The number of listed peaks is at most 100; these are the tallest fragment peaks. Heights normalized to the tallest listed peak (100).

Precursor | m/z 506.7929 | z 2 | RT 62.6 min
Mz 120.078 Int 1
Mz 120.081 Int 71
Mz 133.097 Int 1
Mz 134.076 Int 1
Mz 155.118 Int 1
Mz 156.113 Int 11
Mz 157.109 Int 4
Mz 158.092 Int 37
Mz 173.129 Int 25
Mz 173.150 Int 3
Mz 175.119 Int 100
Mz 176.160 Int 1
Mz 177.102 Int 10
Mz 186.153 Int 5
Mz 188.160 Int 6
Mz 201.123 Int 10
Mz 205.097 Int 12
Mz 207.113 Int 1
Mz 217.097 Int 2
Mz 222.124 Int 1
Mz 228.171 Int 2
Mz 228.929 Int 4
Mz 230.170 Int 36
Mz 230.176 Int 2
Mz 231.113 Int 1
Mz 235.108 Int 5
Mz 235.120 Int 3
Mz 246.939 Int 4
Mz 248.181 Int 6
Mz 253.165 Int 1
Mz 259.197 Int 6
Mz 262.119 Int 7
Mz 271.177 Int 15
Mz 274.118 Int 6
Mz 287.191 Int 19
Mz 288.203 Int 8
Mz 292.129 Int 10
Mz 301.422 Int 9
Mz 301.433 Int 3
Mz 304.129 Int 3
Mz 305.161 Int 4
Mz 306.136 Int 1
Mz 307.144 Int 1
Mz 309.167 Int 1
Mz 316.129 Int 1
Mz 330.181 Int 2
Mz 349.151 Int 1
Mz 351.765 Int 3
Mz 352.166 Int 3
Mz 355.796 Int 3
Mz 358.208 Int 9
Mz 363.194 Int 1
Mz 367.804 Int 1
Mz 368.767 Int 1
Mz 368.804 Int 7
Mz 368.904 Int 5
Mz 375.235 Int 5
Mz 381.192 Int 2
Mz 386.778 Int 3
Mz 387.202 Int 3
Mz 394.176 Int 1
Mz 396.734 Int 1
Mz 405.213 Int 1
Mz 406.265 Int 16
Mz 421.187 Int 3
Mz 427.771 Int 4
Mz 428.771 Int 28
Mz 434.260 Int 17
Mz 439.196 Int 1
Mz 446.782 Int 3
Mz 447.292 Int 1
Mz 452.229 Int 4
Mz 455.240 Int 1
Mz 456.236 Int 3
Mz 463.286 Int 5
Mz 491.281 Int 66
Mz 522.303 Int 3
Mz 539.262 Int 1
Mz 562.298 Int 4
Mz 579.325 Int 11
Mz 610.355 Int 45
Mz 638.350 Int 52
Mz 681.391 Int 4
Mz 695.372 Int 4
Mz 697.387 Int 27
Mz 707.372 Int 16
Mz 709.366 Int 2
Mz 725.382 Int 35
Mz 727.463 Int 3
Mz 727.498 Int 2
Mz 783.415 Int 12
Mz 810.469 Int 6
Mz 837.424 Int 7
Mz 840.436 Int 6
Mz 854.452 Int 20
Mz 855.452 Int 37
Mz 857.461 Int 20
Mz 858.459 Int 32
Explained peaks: 175.119 -> y1 | 288.203 -> y2 | 375.235 -> y3 | 522.303 -> y4 | 579.325 -> y5 | 287.191 -> b1 | 434.260 -> b2 | 491.281 -> b3 | 638.350 -> b4 | 725.382 -> b5 | 157.109 -> y1-H2O | 158.092 -> y1-NH3 | 271.177 -> y2-NH3 | 358.208 -> y3-NH3 | 562.298 -> y5-NH3 | 709.366 -> y6-NH3 | 707.372 -> b5-H2O | 259.197 -> a1 | 406.265 -> a2 | 463.286 -> a3 | 610.355 -> a4 | 697.387 -> a5 | 173.129 -> internal SL-CO | 177.102 -> internal FG-CO | 201.123 -> internal SL | 205.097 -> internal FG | 207.113 -> internal FS-CO | 217.097 -> internal FS-H2O | 235.108 -> internal FS | 274.118 -> internal GFS-H2O | 292.129 -> internal GFS | 352.166 -> internal FGF | 405.213 -> internal GFSL | 439.196 -> internal FGFS | 120.081 -> immonium F | 230.170 -> cleaved tag
Top candidate: (+229.16)-GFGFSLR
Posterior probability: 50%
Competing matches: (+229.16)-GFGFSIR 50%
Leucine and isoleucine cannot be told apart here.

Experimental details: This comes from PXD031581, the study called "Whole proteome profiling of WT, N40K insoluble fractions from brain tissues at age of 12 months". The sample under study is from Mus musculus. Insoluble proteome of hippocampus from 12-month-old wild-type and N40K transgenic mice (splicing-related Alzheimer's disease model) was profiled to find protein changes in insoluble fractions. Samples were TMT-multiplexed and fractionated by basic pH reverse-phase chromatography before LC-MS/MS. Experimental condition: run type: fraction series; material: hippocampus; time: 12 months of age; extract: RIPA-insoluble fraction (8 M urea, 2% SDS); tmt mix: wild type and N40K transgenic; fraction: 29. The proteins underwent trypsin digestion. Measured on Q Exactive HF (HCD).